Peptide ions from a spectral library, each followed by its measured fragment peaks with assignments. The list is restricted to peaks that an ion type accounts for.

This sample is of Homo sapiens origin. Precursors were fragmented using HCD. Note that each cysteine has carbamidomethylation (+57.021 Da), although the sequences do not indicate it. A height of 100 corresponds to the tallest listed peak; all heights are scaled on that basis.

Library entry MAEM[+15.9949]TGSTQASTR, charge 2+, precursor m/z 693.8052
175.090: 23 (a2)
203.085: 31 (b2)
259.075: 12 (EM[+15.9949]-H2O internal)
276.168: 9 (y2)
277.085: 8 (EM[+15.9949] internal)
332.127: 34 (b3)
348.122: 10 (AEM[+15.9949] internal)
363.198: 26 (y3)
434.235: 38 (y4)
479.164: 10 (b4)
562.295: 7 (y5)
663.340: 30 (y6)
684.801: 12 (parent-H2O 2+)
750.369: 14 (y7)
807.395: 100 (y8)
890.432: 13 (y9-H2O)
908.444: 90 (y9)
991.474: 8 (y10-CH4SO)
1055.471: 37 (y10)
Estimated confidence: very high, 99%

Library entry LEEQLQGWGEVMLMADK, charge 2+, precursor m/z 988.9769
101.072: 12 (Imm-Q)
102.055: 7 (Imm-E)
129.103: 21 (y1-H2O)
130.087: 9 (y1-NH3)
147.113: 23 (y1)
159.092: 8 (Imm-W)
214.155: 6 (QL-CO internal)
215.140: 31 (a2)
225.123: 7 (b2-H2O)
240.098: 24 (EQ-H2O internal)
241.082: 11 (EE-H2O internal)
242.150: 22 (QL internal)
243.134: 63 (b2)
258.109: 37 (EQ internal)
259.093: 10 (EE internal)
262.140: 25 (y2)
333.177: 36 (y3)
353.182: 25 (EQL-H2O internal)
369.141: 19 (EEQ-H2O internal)
370.208: 9 (QLQ internal)
371.192: 13 (EQL internal)
372.177: 28 (b3)
387.151: 21 (EEQ internal)
464.218: 54 (y4)
482.224: 13 (b4-H2O)
500.235: 47 (b4)
577.302: 35 (y5)
585.325: 16 (a5)
595.308: 7 (b5-H2O)
613.320: 28 (b5)
708.343: 29 (y6)
741.378: 6 (b6)
807.412: 18 (y7)
936.450: 11 (y8)
984.478: 6 (b8)
993.474: 81 (y9)
1179.555: 26 (y10)
1236.576: 100 (y11)
1346.624: 7 (y12-H2O)
1347.612: 31 (y12-NH3)
1364.635: 32 (y12)
1477.720: 28 (y13)
Estimated confidence: very high, 99%